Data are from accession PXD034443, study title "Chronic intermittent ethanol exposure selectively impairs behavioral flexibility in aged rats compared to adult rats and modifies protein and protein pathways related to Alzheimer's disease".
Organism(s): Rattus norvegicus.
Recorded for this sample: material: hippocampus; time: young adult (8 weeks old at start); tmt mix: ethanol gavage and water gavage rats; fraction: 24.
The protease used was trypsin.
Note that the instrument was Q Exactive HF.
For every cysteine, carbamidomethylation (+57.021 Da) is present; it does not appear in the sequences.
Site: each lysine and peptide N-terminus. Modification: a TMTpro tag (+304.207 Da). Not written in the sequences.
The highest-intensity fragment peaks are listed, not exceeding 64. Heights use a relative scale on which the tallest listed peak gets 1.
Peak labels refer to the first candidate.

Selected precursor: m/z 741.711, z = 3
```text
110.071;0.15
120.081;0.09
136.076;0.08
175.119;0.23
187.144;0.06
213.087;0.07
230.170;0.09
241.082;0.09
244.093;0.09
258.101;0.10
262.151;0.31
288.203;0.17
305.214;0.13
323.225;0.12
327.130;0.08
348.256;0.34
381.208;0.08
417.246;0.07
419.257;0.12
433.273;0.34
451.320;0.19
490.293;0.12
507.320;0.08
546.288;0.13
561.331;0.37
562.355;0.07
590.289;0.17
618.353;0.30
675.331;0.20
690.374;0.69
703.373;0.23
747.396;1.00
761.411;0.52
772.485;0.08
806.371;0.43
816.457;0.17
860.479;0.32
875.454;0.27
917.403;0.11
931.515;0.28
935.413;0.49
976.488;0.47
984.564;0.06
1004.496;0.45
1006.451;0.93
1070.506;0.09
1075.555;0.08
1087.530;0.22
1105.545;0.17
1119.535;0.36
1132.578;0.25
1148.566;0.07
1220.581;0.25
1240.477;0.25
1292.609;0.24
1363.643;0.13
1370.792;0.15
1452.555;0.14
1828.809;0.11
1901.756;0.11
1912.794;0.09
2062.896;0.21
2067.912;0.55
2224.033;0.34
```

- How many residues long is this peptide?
  Length: 17 residues.

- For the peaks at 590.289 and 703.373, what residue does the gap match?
  The gap comes to 113.084. The residue that fits is leucine or isoleucine (L/I), residue mass 113.084.

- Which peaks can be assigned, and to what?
  175.12: y1 | 262.15: y2 | 590.29: y5 | 703.37: y6 | 816.46: y7 | 976.49: y8 | 1075.56: y9 | 1132.58: y10 | 1292.61: y11 | 1363.64: y12 | 419.26: b1 | 490.29: b2 | 618.35: b3 | 747.40: b4 | 860.48: b5 | 931.52: b6 | 1148.57: b8 | 305.21: whole tag

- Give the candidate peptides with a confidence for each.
  NAQELACGVCLLNVDSR (prob. 99%)
Further peaks fit a co-eluting peptide: QQEANETLAEMEEELR (3+), giving 288.20: y2 | 417.25: y3 | 546.29: y4 | 561.33: b2 | 675.33: y5 | 690.37: b3 | 761.41: b4 | 806.37: y6 | 875.45: b5 | 935.41: y7 | 1004.50: b6 | 1006.45: y8 | 1105.55: b7 | 1119.54: y9 | 1220.58: y10